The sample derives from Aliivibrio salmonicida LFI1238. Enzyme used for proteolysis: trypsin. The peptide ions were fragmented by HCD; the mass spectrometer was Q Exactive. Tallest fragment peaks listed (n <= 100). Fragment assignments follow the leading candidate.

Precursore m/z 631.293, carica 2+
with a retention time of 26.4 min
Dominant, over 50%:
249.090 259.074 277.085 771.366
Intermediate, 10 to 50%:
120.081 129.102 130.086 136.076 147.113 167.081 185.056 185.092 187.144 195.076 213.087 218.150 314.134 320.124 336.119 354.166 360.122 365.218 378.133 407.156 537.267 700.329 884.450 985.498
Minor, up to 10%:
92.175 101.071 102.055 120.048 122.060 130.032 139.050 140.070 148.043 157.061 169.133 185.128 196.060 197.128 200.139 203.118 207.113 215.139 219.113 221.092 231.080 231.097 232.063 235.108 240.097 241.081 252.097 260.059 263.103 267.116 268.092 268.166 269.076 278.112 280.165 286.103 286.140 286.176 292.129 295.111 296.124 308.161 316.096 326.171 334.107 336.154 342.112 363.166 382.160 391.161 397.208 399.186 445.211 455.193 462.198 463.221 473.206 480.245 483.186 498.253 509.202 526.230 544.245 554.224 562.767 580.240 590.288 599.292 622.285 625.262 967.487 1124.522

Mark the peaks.
147.113 (y1 +K); 218.150 (y2 +A); 365.218 (y3 +F); 480.245 (y4 +D); 537.267 (y5 +G); 700.329 (y6 +Y); 771.366 (y7 +A); 884.450 (y8 +I); 985.498 (y9 +T); 277.085 (b2 +M[+15.9949]E); 378.133 (b3 +T); 129.102 (y1-H2O); 130.086 (y1-NH3); 200.139 (y2-H2O); 463.221 (y4-NH3); 967.487 (y9-H2O); 213.087 (b2-CH4SO); 259.074 (b2-H2O); 314.134 (b3-CH4SO); 360.122 (b3-H2O); 473.206 (b4-H2O); 498.253 (b5-CH4SO); 544.245 (b5-H2O); 120.048 (a1); 249.090 (a2); 599.292 (precursor-CH4SO++); 622.285 (precursor-H2O++); 185.128 (int. IA); 187.144 (int. TI-CO); 197.128 (int. TI-H2O); 207.113 (int. AY-CO); 215.139 (int. TI); 219.113 (int. FA); 221.092 (int. YG); 231.097 (int. ET); 235.108 (int. AY); 263.103 (int. DF); 268.166 (int. TIA-H2O); 286.176 (int. TIA); 292.129 (int. AYG); 320.124 (int. GDF); 336.119 (int. YGD); 391.161 (int. GDFA); 407.156 (int. AYGD); 483.186 (int. YGDF); 102.055 (imm E); 120.081 (imm F); 136.076 (imm Y)

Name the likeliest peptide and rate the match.
M[+15.9949]ETIAYGDFAK (prob. 99%)

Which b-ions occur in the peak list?
b2 and b3.

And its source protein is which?
tRNA-binding protein (VSAL_II1003, B6ESR2), residues 1 to 11.

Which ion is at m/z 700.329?
m/z 700.329 represents y6, namely the last 6 residues (YGDFAK), charge 1+.

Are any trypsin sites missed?
No missed cleavages.